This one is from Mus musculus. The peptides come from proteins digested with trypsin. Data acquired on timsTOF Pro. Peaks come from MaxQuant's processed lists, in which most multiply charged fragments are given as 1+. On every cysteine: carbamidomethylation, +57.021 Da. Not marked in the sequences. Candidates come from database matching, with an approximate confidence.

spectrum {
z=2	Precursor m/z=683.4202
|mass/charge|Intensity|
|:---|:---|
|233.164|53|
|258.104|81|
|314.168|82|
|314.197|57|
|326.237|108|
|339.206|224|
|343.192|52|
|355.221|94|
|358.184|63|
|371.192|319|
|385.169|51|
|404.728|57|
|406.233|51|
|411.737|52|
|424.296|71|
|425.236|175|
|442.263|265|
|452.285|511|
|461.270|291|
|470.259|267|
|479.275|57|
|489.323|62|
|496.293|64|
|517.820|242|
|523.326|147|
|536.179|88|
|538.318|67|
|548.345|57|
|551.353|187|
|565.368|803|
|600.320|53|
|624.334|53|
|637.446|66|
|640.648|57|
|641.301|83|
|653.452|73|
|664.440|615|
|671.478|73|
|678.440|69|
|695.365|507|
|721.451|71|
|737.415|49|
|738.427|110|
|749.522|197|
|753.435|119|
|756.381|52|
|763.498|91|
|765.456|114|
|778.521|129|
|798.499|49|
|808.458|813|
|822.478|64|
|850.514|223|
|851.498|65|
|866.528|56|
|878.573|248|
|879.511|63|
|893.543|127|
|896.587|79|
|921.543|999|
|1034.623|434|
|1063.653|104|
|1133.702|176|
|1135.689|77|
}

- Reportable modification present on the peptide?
  Modifications to report: none.

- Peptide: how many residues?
  The peptide has 13 residues.

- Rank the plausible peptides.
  {"IAEGVPQLLIVLT": "confident"}

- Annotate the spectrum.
  671.478 = y6, 896.587 = y8, 314.168 = b3, 371.192 = b4, 470.259 = b5, 695.365 = b7, 808.458 = b8, 921.543 = b9, 1034.623 = b10, 1133.702 = b11, 653.452 = y6-H2O, 878.573 = y8-H2O, 442.263 = a5, 893.543 = a9, 452.285 = int(PQLL), 565.368 = int(PQLLI), 664.440 = int(PQLLIV)

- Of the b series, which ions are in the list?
  b3, b4, b5, b7, b8, b9, b10 and b11.

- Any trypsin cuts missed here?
  It has none.

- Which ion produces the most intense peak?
  The ion observed at m/z 921.543 is b9. It represents the first 9 residues (IAEGVPQLL), charge 1+.

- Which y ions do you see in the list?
  y6 and y8.